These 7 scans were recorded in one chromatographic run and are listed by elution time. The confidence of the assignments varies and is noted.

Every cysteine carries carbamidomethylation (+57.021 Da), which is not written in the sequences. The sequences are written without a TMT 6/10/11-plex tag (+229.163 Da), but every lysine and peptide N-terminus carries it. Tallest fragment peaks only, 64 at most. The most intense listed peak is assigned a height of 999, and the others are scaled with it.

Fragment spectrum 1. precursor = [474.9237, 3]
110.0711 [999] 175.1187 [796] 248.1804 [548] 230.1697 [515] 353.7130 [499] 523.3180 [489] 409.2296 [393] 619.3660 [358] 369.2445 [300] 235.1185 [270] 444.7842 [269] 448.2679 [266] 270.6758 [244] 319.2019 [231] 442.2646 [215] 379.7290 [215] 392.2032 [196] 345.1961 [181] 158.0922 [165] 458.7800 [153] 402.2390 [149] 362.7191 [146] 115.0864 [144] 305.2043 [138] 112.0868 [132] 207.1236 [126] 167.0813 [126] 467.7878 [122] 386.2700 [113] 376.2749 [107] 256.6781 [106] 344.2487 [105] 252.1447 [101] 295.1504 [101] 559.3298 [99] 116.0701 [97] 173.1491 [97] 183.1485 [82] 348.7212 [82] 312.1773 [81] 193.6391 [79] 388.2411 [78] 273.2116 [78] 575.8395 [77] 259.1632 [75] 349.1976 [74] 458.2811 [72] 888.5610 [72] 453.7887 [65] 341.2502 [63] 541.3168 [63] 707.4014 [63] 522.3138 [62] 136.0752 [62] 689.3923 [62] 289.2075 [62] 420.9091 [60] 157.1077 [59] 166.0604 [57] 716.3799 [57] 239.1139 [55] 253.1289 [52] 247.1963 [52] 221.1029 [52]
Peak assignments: 175.1187 -> y1; 312.1773 -> y2; 409.2296 -> y3; 522.3138 -> y4; 619.3660 -> y5; 386.2700 -> b1; 193.6391 -> b1^2; 270.6758 -> b3^2; 319.2019 -> b4^2; 157.1077 -> y1-H2O; 158.0922 -> y1-NH3; 295.1504 -> y2-NH3; 392.2032 -> y3-NH3; 523.3180 -> b3-NH3; 353.7130 -> b5-H3PO4^2; 402.2390 -> b6-H3PO4^2; 458.7800 -> b7-H3PO4^2; 575.8395 -> b9-H3PO4^2; 442.2646 -> p-H3PO4^3; 207.1236 -> PH-CO internal; 235.1185 -> PH internal; 110.0711 -> immonium H; 112.0868 -> immonium R-NH3; 230.1697 -> cleaved tag
Matches:
1) RPGPS(+79.97)PLPHR (99%)

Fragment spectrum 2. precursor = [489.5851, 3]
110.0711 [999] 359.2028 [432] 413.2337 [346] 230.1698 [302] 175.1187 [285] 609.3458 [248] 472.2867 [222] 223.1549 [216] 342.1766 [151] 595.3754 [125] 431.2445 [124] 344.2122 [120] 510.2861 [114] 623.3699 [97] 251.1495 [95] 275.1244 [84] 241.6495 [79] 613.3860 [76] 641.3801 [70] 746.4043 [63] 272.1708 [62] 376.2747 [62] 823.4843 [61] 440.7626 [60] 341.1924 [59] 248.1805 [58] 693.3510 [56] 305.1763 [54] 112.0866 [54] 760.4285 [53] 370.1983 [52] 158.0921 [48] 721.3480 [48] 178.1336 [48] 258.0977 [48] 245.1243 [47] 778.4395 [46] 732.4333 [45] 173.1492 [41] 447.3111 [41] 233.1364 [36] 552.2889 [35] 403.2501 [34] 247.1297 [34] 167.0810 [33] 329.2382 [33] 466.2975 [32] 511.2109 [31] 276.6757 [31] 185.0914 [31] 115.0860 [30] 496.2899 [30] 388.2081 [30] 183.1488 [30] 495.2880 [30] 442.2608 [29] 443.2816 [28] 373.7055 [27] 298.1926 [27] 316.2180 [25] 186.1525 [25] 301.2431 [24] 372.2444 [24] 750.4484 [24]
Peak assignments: 175.1187 -> y1; 359.2028 -> y3; 472.2867 -> y4; 609.3458 -> y5; 305.1763 -> y5^2; 746.4043 -> y6; 373.7055 -> y6^2; 344.2122 -> b1; 511.2109 -> b2; 721.3480 -> b4; 158.0921 -> y1-NH3; 245.1243 -> y2-NH3; 341.1924 -> y3-H2O; 342.1766 -> y3-NH3; 413.2337 -> b2-H3PO4; 510.2861 -> b3-H3PO4; 623.3699 -> b4-H3PO4; 760.4285 -> b5-H3PO4; 316.2180 -> a1; 693.3510 -> a4; 167.0810 -> PS-H2O internal; 185.0914 -> PS internal; 223.1549 -> IH-CO internal; 247.1297 -> HH-CO internal; 251.1495 -> IH internal; 275.1244 -> HH internal; 388.2081 -> IHH internal; 110.0711 -> immonium H; 112.0866 -> immonium R-NH3; 230.1698 -> cleaved tag
Matches:
1) NS(+79.97)PIHHIPSR (99%)

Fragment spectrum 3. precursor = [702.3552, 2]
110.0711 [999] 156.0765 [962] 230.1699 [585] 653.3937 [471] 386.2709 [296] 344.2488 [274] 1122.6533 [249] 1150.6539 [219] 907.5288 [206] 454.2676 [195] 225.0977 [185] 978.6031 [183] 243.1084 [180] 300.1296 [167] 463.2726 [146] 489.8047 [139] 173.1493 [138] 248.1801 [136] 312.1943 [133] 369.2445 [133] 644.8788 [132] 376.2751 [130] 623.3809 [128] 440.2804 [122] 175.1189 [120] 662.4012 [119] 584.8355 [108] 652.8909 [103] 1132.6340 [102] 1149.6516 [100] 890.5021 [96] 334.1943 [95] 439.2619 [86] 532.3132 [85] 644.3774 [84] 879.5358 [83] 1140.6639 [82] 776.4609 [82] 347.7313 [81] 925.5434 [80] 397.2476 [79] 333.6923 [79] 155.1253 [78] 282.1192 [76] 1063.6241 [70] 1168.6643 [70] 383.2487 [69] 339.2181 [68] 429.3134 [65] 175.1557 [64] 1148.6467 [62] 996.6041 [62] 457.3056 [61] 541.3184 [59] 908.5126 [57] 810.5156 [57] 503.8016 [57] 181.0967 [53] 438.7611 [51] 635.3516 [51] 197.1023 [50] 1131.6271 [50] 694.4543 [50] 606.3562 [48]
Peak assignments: 156.0765 -> y1; 243.1084 -> y2; 300.1296 -> y3; 386.2709 -> b1; 457.3056 -> b2; 225.0977 -> y2-H2O; 282.1192 -> y3-H2O; 440.2804 -> b2-NH3; 623.3809 -> b4-H3PO4; 397.2476 -> b6-H3PO4^2; 907.5288 -> b7-H3PO4; 454.2676 -> b7-H3PO4^2; 503.8016 -> b8-H3PO4^2; 1063.6241 -> b9-H3PO4; 532.3132 -> b9-H3PO4^2; 1150.6539 -> b10-H3PO4; 429.3134 -> a2; 110.0711 -> immonium H; 230.1699 -> cleaved tag
Matches:
1) RAPS(+79.97)VANVGSH (99%)

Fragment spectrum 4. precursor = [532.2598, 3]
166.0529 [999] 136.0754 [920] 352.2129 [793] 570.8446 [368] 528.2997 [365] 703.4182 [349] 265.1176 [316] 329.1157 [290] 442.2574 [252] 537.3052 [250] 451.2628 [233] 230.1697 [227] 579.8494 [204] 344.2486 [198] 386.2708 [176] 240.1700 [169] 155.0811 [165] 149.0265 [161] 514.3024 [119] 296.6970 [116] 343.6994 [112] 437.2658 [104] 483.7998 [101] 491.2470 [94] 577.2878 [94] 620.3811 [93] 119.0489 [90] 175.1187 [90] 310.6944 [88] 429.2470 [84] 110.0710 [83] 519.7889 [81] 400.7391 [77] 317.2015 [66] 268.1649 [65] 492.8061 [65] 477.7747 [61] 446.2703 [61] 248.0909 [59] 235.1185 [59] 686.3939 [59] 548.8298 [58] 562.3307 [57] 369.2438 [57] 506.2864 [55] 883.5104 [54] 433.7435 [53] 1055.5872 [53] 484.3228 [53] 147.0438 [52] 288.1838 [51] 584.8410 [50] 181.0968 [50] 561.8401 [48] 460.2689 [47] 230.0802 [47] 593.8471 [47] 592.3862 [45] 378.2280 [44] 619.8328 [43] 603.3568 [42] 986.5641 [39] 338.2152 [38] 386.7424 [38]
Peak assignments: 166.0529 -> y1; 329.1157 -> y2; 386.2708 -> b1; 620.3811 -> b3; 310.6944 -> b3^2; 577.2878 -> b8^2; 265.1176 -> y2-CH4SO; 603.3568 -> b3-NH3; 703.4182 -> b4-H3PO4; 352.2129 -> b4-H3PO4^2; 400.7391 -> b5-H3PO4^2; 451.2628 -> b6-H3PO4^2; 491.2470 -> b6-H2O^2; 1055.5872 -> b8-H3PO4; 528.2997 -> b8-H3PO4^2; 584.8410 -> b9-H3PO4^2; 592.3862 -> a3; 155.0811 -> PG internal; 235.1185 -> PH internal; 268.1649 -> PGI internal; 110.0710 -> immonium H; 136.0754 -> immonium Y; 230.1697 -> cleaved tag
Matches:
1) RPHT(+79.97)PTPGIYM(+15.99) (99%)

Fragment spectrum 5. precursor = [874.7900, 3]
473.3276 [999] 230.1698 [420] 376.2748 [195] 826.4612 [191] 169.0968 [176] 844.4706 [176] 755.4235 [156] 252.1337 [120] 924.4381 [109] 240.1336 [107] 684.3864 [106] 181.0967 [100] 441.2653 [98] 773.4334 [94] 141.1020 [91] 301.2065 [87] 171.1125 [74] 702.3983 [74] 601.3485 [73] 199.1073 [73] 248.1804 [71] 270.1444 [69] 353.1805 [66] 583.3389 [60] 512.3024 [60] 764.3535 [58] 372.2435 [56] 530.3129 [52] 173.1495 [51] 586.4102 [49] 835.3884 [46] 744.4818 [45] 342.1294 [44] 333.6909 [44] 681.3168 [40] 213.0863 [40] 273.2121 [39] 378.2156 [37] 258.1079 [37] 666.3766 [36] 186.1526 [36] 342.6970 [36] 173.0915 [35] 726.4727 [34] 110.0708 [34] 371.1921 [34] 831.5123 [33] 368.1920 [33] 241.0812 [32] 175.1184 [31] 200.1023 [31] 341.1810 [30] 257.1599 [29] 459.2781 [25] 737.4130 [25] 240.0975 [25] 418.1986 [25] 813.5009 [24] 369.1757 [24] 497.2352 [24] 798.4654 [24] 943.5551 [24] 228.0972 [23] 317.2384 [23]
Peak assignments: 376.2748 -> y1; 473.3276 -> y2; 586.4102 -> y3; 744.4818 -> y5; 831.5123 -> y6; 301.2065 -> b1; 372.2435 -> b2; 459.2781 -> b3; 530.3129 -> b4; 601.3485 -> b5; 702.3983 -> b6; 773.4334 -> b7; 844.4706 -> b8; 726.4727 -> y5-H2O; 813.5009 -> y6-H2O; 441.2653 -> b3-H2O; 512.3024 -> b4-H2O; 583.3389 -> b5-H2O; 684.3864 -> b6-H2O; 755.4235 -> b7-H2O; 826.4612 -> b8-H2O; 273.2121 -> a1; 141.1020 -> AP-CO internal; 169.0968 -> AP internal; 171.1125 -> PT-CO internal; 173.0915 -> AT internal; 181.0967 -> PT-H2O internal; 199.1073 -> PT internal; 200.1023 -> AQ internal; 240.0975 -> QE-H2O internal; 240.1336 -> AAP internal; 252.1337 -> APT-H2O internal; 258.1079 -> QE internal; 270.1444 -> APT internal; 341.1810 -> TAAP internal; 368.1920 -> PAAQ internal; 497.2352 -> PAAQE internal; 230.1698 -> cleaved tag
Matches:
1) AASAATAAPTAT(+79.97)PAAQESGTIPK selected as M+1 (45%)
2) AAS(+79.97)AATAAPTATPAAQESGTIPK selected as M+1 (35%)
3) AASAATAAPT(+79.97)ATPAAQESGTIPK selected as M+1 (10%)

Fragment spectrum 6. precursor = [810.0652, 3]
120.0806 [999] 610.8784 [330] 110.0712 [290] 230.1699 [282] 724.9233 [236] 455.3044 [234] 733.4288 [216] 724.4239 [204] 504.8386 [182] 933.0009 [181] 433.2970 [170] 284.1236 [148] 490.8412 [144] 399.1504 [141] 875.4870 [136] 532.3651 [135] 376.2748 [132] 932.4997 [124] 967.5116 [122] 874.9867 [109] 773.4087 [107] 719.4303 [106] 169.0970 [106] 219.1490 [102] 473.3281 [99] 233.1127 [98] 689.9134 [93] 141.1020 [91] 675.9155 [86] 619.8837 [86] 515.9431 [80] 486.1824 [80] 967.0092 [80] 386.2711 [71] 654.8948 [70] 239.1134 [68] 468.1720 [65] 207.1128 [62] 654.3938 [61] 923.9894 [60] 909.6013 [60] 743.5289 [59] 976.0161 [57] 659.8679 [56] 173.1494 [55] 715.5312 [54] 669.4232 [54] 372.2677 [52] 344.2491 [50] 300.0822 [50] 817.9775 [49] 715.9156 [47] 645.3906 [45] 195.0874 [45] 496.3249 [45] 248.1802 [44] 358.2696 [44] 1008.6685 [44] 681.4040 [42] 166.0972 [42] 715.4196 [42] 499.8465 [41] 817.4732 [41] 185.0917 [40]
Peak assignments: 233.1127 -> y2; 386.2711 -> b1; 743.5289 -> b2; 372.2677 -> b2^2; 659.8679 -> b7^2; 909.6013 -> b4-H3PO4; 455.3044 -> b4-H3PO4^2; 1008.6685 -> b5-H3PO4; 504.8386 -> b5-H3PO4^2; 610.8784 -> b7-H3PO4^2; 654.3938 -> b8-H3PO4^2; 689.9134 -> b9-H3PO4^2; 733.4288 -> b10-H3PO4^2; 773.4087 -> b10-H2O^2; 817.4732 -> b12-H3PO4^2; 874.9867 -> b13-H3PO4^2; 932.4997 -> b14-H3PO4^2; 976.0161 -> b15-H3PO4^2; 715.5312 -> a2; 141.1020 -> PA-CO internal; 169.0970 -> PA internal; 185.0917 -> SP internal; 284.1236 -> PAD internal; 399.1504 -> PADD internal; 486.1824 -> PADDS internal; 120.0806 -> immonium F; 230.1699 -> cleaved tag; 654.8948 -> b8-H3PO4^2 13C; 817.9775 -> b12-H3PO4^2 13C; 875.4870 -> b13-H3PO4^2 13C; 933.0009 -> b14-H3PO4^2 13C
Matches:
1) RKPS(+79.97)VPDSASPADDSFVD (50%)
2) anything else (50%)

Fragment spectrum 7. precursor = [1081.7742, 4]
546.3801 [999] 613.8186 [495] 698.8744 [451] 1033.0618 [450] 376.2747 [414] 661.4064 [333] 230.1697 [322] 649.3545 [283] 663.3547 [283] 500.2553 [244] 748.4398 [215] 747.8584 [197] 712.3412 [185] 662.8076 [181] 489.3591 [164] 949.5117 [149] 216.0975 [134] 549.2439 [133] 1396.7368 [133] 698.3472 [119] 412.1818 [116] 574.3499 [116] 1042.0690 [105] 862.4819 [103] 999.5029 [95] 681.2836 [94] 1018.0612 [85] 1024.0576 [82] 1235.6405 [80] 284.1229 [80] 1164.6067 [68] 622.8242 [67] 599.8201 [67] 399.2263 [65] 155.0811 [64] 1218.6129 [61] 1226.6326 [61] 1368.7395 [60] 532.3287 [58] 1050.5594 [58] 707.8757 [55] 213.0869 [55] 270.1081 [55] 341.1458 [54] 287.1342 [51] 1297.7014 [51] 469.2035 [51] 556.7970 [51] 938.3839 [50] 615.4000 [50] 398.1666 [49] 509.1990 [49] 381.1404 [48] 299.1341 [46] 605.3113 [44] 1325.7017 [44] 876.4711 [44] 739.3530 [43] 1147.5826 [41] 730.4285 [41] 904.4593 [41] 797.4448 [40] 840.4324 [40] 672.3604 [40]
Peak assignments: 376.2747 -> y1; 489.3591 -> y2; 546.3801 -> y3; 574.3499 -> b3; 549.2439 -> b8^2; 662.8076 -> b10^2; 712.3412 -> b11^2; 747.8584 -> b12^2; 730.4285 -> y5-NH3; 797.4448 -> b6-H3PO4; 399.2263 -> b6-H3PO4^2; 999.5029 -> b8-H3PO4; 500.2553 -> b8-H3PO4^2; 556.7970 -> b9-H3PO4^2; 1226.6326 -> b10-H3PO4; 613.8186 -> b10-H3PO4^2; 1325.7017 -> b11-H3PO4; 663.3547 -> b11-H3PO4^2; 1396.7368 -> b12-H3PO4; 698.8744 -> b12-H3PO4^2; 739.3530 -> b12-NH3^2; 840.4324 -> b15-H3PO4^2; 904.4593 -> b16-H3PO4^2; 155.0811 -> PG internal; 213.0869 -> PD internal; 216.0975 -> TN internal; 270.1081 -> GPD internal; 284.1229 -> PGE internal; 287.1342 -> ANT internal; 341.1458 -> PDQ internal; 398.1666 -> QGPD internal; 412.1818 -> PGEQ internal; 469.2035 -> PGEQG internal; 230.1697 -> cleaved tag
Matches:
1) STRPGS(+79.97)SDINVAPGEQGPDQEETNTLVANTSNSNGLK selected as M+1 (75%)
2) S(+79.97)TRPGSSDINVAPGEQGPDQEETNTLVANTSNSNGLK selected as M+1 (5%)
3) anything else (20%)

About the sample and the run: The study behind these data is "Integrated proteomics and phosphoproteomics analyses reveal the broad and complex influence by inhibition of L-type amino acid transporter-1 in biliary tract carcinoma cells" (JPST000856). Species sampled: Homo sapiens. Conditions of this sample: strain: HuCCT1; material: biliary tract cancer cells; extract: IMAC phosphopeptide enrichment. Proteolysis: trypsin. The mass spectrometer used for acquisition was Q Exactive.